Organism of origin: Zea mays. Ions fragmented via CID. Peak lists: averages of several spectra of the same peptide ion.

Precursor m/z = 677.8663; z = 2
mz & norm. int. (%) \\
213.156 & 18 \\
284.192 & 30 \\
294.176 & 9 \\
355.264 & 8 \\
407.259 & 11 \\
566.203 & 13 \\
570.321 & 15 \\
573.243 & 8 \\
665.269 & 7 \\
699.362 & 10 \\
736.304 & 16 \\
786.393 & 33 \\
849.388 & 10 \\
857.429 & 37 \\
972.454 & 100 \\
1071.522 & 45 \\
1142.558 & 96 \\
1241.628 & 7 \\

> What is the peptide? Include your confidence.
LVAVDASEYIFK, firm

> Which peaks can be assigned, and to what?
294.176 y2, 407.259 y3, 570.321 y4, 699.362 y5, 786.393 y6, 857.429 y7, 972.454 y8, 1071.522 y9, 1142.558 y10, 1241.628 y11, 213.156 b2, 284.192 b3

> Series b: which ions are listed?
b2 and b3.